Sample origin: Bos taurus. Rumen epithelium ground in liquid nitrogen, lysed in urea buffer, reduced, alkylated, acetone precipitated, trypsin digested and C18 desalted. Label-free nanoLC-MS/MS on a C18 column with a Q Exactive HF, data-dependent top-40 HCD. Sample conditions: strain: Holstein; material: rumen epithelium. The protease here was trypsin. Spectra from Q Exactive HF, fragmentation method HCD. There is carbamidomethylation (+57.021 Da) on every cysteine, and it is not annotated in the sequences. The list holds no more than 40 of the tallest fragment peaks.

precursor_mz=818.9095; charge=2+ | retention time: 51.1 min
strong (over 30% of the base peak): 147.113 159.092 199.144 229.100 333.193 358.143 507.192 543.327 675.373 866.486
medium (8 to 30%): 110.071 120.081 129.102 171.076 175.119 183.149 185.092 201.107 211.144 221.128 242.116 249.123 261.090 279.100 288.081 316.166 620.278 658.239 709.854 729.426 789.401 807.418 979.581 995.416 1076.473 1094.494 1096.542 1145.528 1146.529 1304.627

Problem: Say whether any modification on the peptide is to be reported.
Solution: None to report.

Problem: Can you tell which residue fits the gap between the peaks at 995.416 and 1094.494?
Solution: The spacing of 99.078 matches valine (V), whose residue mass is 99.068.

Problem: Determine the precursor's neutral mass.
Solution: That works out to 1635.804 Da: (m/z − 1.00728) × 2.

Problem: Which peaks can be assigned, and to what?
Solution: 147.113 -> y1+ +K, 333.193 -> y2+ +W, 543.327 -> y4+ +PI, 729.426 -> y6+ +SV, 866.486 -> y7+ +H, 979.581 -> y8+ +I, 675.373 -> y11++ +PSW, 288.081 -> b3+ +DGD, 658.239 -> b6+ +PSW, 995.416 -> b9+ +IHS, 1094.494 -> b10+ +V, 1304.627 -> b12+ +PI, 129.102 -> y1-H2O+, 316.166 -> y2-NH3+, 1076.473 -> b10-H2O+, 183.149 -> int PI-CO, 185.092 -> int PS, 211.144 -> int PI, 110.071 -> H immonium, 159.092 -> W immonium

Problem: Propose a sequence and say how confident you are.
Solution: DGDPSWIHSVPIWK, 0.99

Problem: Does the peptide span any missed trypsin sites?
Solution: No site was missed.

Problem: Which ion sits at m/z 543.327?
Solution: The identity of the m/z 543.327 peak is y4+: the last 4 residues (PIWK), charge 1+.